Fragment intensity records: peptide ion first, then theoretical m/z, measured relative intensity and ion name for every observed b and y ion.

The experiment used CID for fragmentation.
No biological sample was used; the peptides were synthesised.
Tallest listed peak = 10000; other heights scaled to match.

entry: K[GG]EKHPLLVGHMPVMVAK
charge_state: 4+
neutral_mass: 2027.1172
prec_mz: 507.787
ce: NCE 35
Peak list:
mz=147.1128 | ab=100 | ion=y_1; mz=213.1187 | ab=200 | ion=b_4^3+; mz=218.1499 | ab=600 | ion=y_2; mz=245.4697 | ab=200 | ion=b_5^3+; mz=317.2183 | ab=900 | ion=y_3; mz=319.1745 | ab=300 | ion=b_4^2+
mz=322.6936 | ab=3000 | ion=y_6^2+; mz=323.8385 | ab=1300 | ion=y_9^3+; mz=353.8818 | ab=300 | ion=b_8^3+; mz=356.8613 | ab=200 | ion=y_10^3+; mz=367.7008 | ab=300 | ion=b_5^2+; mz=372.1878 | ab=500 | ion=b_2
mz=372.8890 | ab=200 | ion=b_9^3+; mz=388.2139 | ab=1600 | ion=y_7^2+; mz=394.5560 | ab=100 | ion=y_11^3+; mz=418.5753 | ab=8901 | ion=b_10^3+; mz=424.2429 | ab=1700 | ion=b_6^2+; mz=448.2588 | ab=1000 | ion=y_4
mz=456.7433 | ab=500 | ion=y_8^2+; mz=462.2555 | ab=4299 | ion=b_11^3+; mz=464.6016 | ab=6201 | ion=y_13^3+; mz=480.7849 | ab=700 | ion=b_7^2+; mz=485.2541 | ab=1200 | ion=y_9^2+; mz=500.2827 | ab=400 | ion=b_3
mz=527.6292 | ab=900 | ion=b_13^3+; mz=530.3191 | ab=400 | ion=b_8^2+; mz=534.7883 | ab=500 | ion=y_10^2+; mz=547.3272 | ab=700 | ion=y_5; mz=552.9862 | ab=700 | ion=y_15^3+; mz=558.8298 | ab=2800 | ion=b_9^2+
mz=571.3093 | ab=800 | ion=b_14^3+; mz=591.3303 | ab=2800 | ion=y_11^2+; mz=596.0004 | ab=500 | ion=y_16^3+; mz=604.3322 | ab=700 | ion=b_15^3+; mz=627.3593 | ab=8999 | ion=b_10^2+; mz=628.0112 | ab=7700 | ion=b_16^3+
mz=637.3416 | ab=900 | ion=b_4; mz=644.3800 | ab=10000 | ion=y_6; mz=647.8723 | ab=900 | ion=y_12^2+; mz=692.8795 | ab=3701 | ion=b_11^2+; mz=696.3987 | ab=1300 | ion=y_13^2+; mz=775.4205 | ab=700 | ion=y_7
mz=790.9401 | ab=700 | ion=b_13^2+; mz=828.9756 | ab=100 | ion=y_15^2+; mz=847.4785 | ab=100 | ion=b_6; mz=856.4604 | ab=1600 | ion=b_14^2+; mz=905.9946 | ab=200 | ion=b_15^2+; mz=912.4794 | ab=100 | ion=y_8
mz=969.5009 | ab=100 | ion=y_9

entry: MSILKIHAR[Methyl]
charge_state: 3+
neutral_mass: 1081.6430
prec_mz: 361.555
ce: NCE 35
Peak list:
mz=199.1190 | ab=100 | ion=y_3^2+; mz=219.0798 | ab=600 | ion=b_2; mz=255.6610 | ab=100 | ion=y_4^2+; mz=260.1717 | ab=100 | ion=y_2; mz=319.7085 | ab=400 | ion=y_5^2+; mz=376.2505 | ab=1500 | ion=y_6^2+
mz=397.2306 | ab=200 | ion=y_3; mz=432.7925 | ab=4500 | ion=y_7^2+; mz=476.3085 | ab=10000 | ion=y_8^2+; mz=510.3147 | ab=300 | ion=y_4

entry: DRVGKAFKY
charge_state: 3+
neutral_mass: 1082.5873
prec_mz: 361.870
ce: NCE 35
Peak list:
mz=136.5713 | ab=6299 | ion=b_2^2+; mz=155.5917 | ab=200 | ion=y_2^2+; mz=182.0812 | ab=6099 | ion=y_1; mz=186.1055 | ab=1000 | ion=b_3^2+; mz=229.1259 | ab=200 | ion=y_3^2+; mz=264.6445 | ab=3301 | ion=y_4^2+
mz=272.1353 | ab=1400 | ion=b_2; mz=278.6637 | ab=700 | ion=b_5^2+; mz=310.1761 | ab=1400 | ion=y_2; mz=314.1823 | ab=2400 | ion=b_6^2+; mz=328.6920 | ab=500 | ion=y_5^2+; mz=371.2037 | ab=900 | ion=b_3
mz=387.7165 | ab=900 | ion=b_7^2+; mz=406.7369 | ab=300 | ion=y_7^2+; mz=428.2252 | ab=3999 | ion=b_4; mz=451.7640 | ab=10000 | ion=b_8^2+; mz=457.2445 | ab=2800 | ion=y_3; mz=528.2817 | ab=3601 | ion=y_4
mz=556.3202 | ab=3000 | ion=b_5; mz=627.3573 | ab=400 | ion=b_6; mz=774.4257 | ab=1100 | ion=b_7

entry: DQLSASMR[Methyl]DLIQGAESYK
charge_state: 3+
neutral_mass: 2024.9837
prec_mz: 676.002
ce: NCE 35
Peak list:
mz=199.1077 | ab=100 | ion=y_3^2+; mz=244.0928 | ab=1000 | ion=b_2; mz=310.1761 | ab=100 | ion=y_2; mz=327.6583 | ab=100 | ion=y_6^2+; mz=357.1768 | ab=800 | ion=b_3; mz=391.6876 | ab=900 | ion=y_7^2+
mz=397.2082 | ab=600 | ion=y_3; mz=444.2089 | ab=400 | ion=b_4; mz=448.2296 | ab=500 | ion=y_8^2+; mz=452.2213 | ab=100 | ion=b_8^2+; mz=504.7717 | ab=300 | ion=y_9^2+; mz=509.7347 | ab=100 | ion=b_9^2+
mz=515.2460 | ab=200 | ion=b_5; mz=526.2507 | ab=600 | ion=y_4; mz=562.2852 | ab=500 | ion=y_10^2+; mz=566.2768 | ab=2300 | ion=b_10^2+; mz=597.2878 | ab=800 | ion=y_5; mz=602.2780 | ab=700 | ion=b_6
mz=622.8188 | ab=4199 | ion=b_11^2+; mz=647.3435 | ab=2400 | ion=y_11^2+; mz=654.3093 | ab=3501 | ion=y_6; mz=686.8481 | ab=600 | ion=b_12^2+; mz=712.8638 | ab=600 | ion=y_12^2+; mz=715.3588 | ab=800 | ion=b_13^2+
mz=733.3185 | ab=200 | ion=b_7; mz=750.8774 | ab=500 | ion=b_14^2+; mz=756.3798 | ab=2000 | ion=y_13^2+; mz=782.3679 | ab=4199 | ion=y_7; mz=791.8983 | ab=1801 | ion=y_14^2+; mz=815.3987 | ab=500 | ion=b_15^2+
mz=835.4143 | ab=8101 | ion=y_15^2+; mz=858.9147 | ab=500 | ion=b_16^2+; mz=891.9564 | ab=10000 | ion=y_16^2+; mz=895.4520 | ab=1400 | ion=y_8; mz=940.4464 | ab=300 | ion=b_17^2+; mz=1018.4622 | ab=300 | ion=b_9
mz=1123.5630 | ab=200 | ion=y_10; mz=1131.5463 | ab=700 | ion=b_10; mz=1244.6304 | ab=400 | ion=b_11

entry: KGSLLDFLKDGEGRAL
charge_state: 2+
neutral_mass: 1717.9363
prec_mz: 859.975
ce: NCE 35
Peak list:
mz=359.2401 | ab=200 | ion=y_3; mz=386.2398 | ab=300 | ion=b_4; mz=416.2616 | ab=2700 | ion=y_4; mz=437.7553 | ab=100 | ion=b_8^2+; mz=499.3239 | ab=900 | ion=b_5; mz=501.8028 | ab=100 | ion=b_9^2+
mz=545.3042 | ab=300 | ion=y_5; mz=553.3036 | ab=300 | ion=y_10^2+; mz=559.3162 | ab=100 | ion=b_10^2+; mz=602.3256 | ab=10000 | ion=y_6; mz=610.8171 | ab=100 | ion=y_11^2+; mz=614.3508 | ab=3601 | ion=b_6
mz=667.3591 | ab=300 | ion=y_12^2+; mz=680.8590 | ab=400 | ion=b_13^2+; mz=717.3526 | ab=3401 | ion=y_7; mz=723.9012 | ab=400 | ion=y_13^2+; mz=758.9095 | ab=2700 | ion=b_14^2+; mz=761.4192 | ab=800 | ion=b_7
mz=767.4172 | ab=1600 | ion=y_14^2+; mz=794.4281 | ab=3301 | ion=b_15^2+; mz=795.9279 | ab=6099 | ion=y_15^2+; mz=845.4476 | ab=2600 | ion=y_8; mz=874.5033 | ab=1400 | ion=b_8; mz=958.5316 | ab=2000 | ion=y_9
mz=1002.5983 | ab=1500 | ion=b_9; mz=1105.6000 | ab=6001 | ion=y_10; mz=1117.6252 | ab=4299 | ion=b_10; mz=1174.6466 | ab=200 | ion=b_11; mz=1220.6270 | ab=2800 | ion=y_11; mz=1303.6892 | ab=1400 | ion=b_12
mz=1333.7111 | ab=1000 | ion=y_12; mz=1360.7107 | ab=200 | ion=b_13; mz=1446.7952 | ab=200 | ion=y_13; mz=1590.8486 | ab=100 | ion=y_15

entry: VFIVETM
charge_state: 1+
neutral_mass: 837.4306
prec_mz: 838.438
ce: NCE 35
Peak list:
mz=247.1441 | ab=741 | ion=b_2; mz=251.1060 | ab=247 | ion=y_2; mz=360.2282 | ab=3457 | ion=b_3; mz=380.1486 | ab=247 | ion=y_3; mz=459.2966 | ab=3950 | ion=b_4; mz=479.2170 | ab=1852 | ion=y_4
mz=588.3392 | ab=9014 | ion=b_5; mz=592.3011 | ab=1357 | ion=y_5; mz=689.3868 | ab=10000 | ion=b_6; mz=739.3695 | ab=247 | ion=y_6

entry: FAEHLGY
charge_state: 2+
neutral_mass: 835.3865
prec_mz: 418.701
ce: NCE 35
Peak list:
mz=182.0812 | ab=4399 | ion=y_1; mz=219.1128 | ab=3601 | ion=b_2; mz=239.1026 | ab=1801 | ion=y_2; mz=243.1108 | ab=100 | ion=b_4^2+; mz=299.6528 | ab=100 | ion=b_5^2+; mz=309.6477 | ab=1500 | ion=y_5^2+
mz=328.1635 | ab=1200 | ion=b_6^2+; mz=345.1663 | ab=300 | ion=y_6^2+; mz=348.1554 | ab=500 | ion=b_3; mz=352.1867 | ab=1700 | ion=y_3; mz=485.2143 | ab=1100 | ion=b_4; mz=489.2456 | ab=900 | ion=y_4
mz=598.2984 | ab=2100 | ion=b_5; mz=618.2882 | ab=10000 | ion=y_5; mz=655.3198 | ab=5098 | ion=b_6; mz=689.3253 | ab=4299 | ion=y_6

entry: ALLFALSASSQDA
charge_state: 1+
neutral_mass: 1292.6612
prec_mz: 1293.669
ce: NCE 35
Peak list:
mz=516.3181 | ab=700 | ion=b_5; mz=578.2416 | ab=200 | ion=y_6; mz=629.4021 | ab=1300 | ion=b_6; mz=665.2737 | ab=1300 | ion=y_7; mz=716.4341 | ab=1500 | ion=b_7; mz=778.3577 | ab=1100 | ion=y_8
mz=787.4713 | ab=3101 | ion=b_8; mz=849.3948 | ab=600 | ion=y_9; mz=874.5033 | ab=3799 | ion=b_9; mz=961.5353 | ab=1000 | ion=b_10; mz=996.4633 | ab=900 | ion=y_10; mz=1089.5939 | ab=4399 | ion=b_11
mz=1109.5474 | ab=800 | ion=y_11; mz=1204.6208 | ab=10000 | ion=b_12; mz=1222.6313 | ab=500 | ion=y_12

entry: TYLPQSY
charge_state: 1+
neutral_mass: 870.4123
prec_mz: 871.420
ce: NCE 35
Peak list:
mz=494.2245 | ab=10000 | ion=y_4; mz=603.3137 | ab=300 | ion=b_5; mz=607.3086 | ab=1899 | ion=y_5; mz=690.3457 | ab=1200 | ion=b_6

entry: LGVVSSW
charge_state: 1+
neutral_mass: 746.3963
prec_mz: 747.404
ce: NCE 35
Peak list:
mz=270.1812 | ab=2500 | ion=b_3; mz=292.1292 | ab=1200 | ion=y_2; mz=369.2496 | ab=4099 | ion=b_4; mz=379.1612 | ab=1600 | ion=y_3; mz=456.2816 | ab=4399 | ion=b_5; mz=478.2296 | ab=3501 | ion=y_4
mz=543.3137 | ab=10000 | ion=b_6; mz=577.2980 | ab=1700 | ion=y_5; mz=634.3195 | ab=700 | ion=y_6

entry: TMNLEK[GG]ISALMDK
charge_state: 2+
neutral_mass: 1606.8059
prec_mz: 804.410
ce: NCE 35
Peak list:
mz=233.0954 | ab=400 | ion=b_2; mz=262.1397 | ab=1000 | ion=y_2; mz=347.1384 | ab=900 | ion=b_3; mz=393.1802 | ab=2400 | ion=y_3; mz=460.2224 | ab=900 | ion=b_4; mz=506.2643 | ab=2900 | ion=y_4
mz=510.2813 | ab=200 | ion=y_8^2+; mz=516.2631 | ab=100 | ion=b_8^2+; mz=574.8026 | ab=400 | ion=y_9^2+; mz=577.3014 | ab=3101 | ion=y_5; mz=589.2650 | ab=900 | ion=b_5; mz=608.3237 | ab=100 | ion=b_10^2+
mz=631.3447 | ab=1600 | ion=y_10^2+; mz=664.3334 | ab=10000 | ion=y_6; mz=673.8440 | ab=200 | ion=b_11^2+; mz=688.3661 | ab=8198 | ion=y_11^2+; mz=731.3574 | ab=200 | ion=b_12^2+; mz=753.8864 | ab=1300 | ion=y_12^2+
mz=777.4175 | ab=6499 | ion=y_7; mz=831.4029 | ab=1700 | ion=b_6; mz=944.4870 | ab=3301 | ion=b_7; mz=1019.5554 | ab=5698 | ion=y_8; mz=1031.5190 | ab=1400 | ion=b_8; mz=1102.5562 | ab=1500 | ion=b_9
mz=1148.5980 | ab=5298 | ion=y_9; mz=1215.6401 | ab=1801 | ion=b_10; mz=1261.6820 | ab=1899 | ion=y_10; mz=1346.6807 | ab=1300 | ion=b_11; mz=1375.7250 | ab=1600 | ion=y_11; mz=1461.7076 | ab=800 | ion=b_12

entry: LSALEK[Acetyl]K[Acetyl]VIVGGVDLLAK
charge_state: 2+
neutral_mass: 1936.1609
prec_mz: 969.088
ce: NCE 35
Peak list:
mz=331.2340 | ab=300 | ion=y_3; mz=444.3181 | ab=400 | ion=y_4; mz=514.2871 | ab=100 | ion=b_5; mz=559.3450 | ab=900 | ion=y_5; mz=583.3632 | ab=100 | ion=b_10^2+; mz=640.3846 | ab=100 | ion=b_12^2+
mz=658.4134 | ab=300 | ion=y_6; mz=684.3926 | ab=400 | ion=b_6; mz=712.4478 | ab=200 | ion=y_13^2+; mz=715.4349 | ab=2600 | ion=y_7; mz=772.4564 | ab=10000 | ion=y_8; mz=776.9691 | ab=200 | ion=y_14^2+
mz=803.9744 | ab=100 | ion=b_15^2+; mz=833.5111 | ab=300 | ion=y_15^2+; mz=854.4982 | ab=1100 | ion=b_7; mz=860.5164 | ab=200 | ion=b_16^2+; mz=869.0297 | ab=200 | ion=y_16^2+; mz=871.5247 | ab=4099 | ion=y_9
mz=896.0350 | ab=100 | ion=b_17^2+; mz=953.5666 | ab=2000 | ion=b_8; mz=984.6088 | ab=3601 | ion=y_10; mz=1066.6506 | ab=2000 | ion=b_9; mz=1083.6772 | ab=2600 | ion=y_11; mz=1165.7191 | ab=3799 | ion=b_10
mz=1222.7406 | ab=1200 | ion=b_11; mz=1253.7827 | ab=1600 | ion=y_12; mz=1279.7620 | ab=200 | ion=b_12; mz=1378.8304 | ab=400 | ion=b_13; mz=1423.8883 | ab=600 | ion=y_13; mz=1493.8574 | ab=200 | ion=b_14
mz=1552.9309 | ab=300 | ion=y_14; mz=1606.9414 | ab=300 | ion=b_15; mz=1720.0255 | ab=400 | ion=b_16; mz=1791.0626 | ab=200 | ion=b_17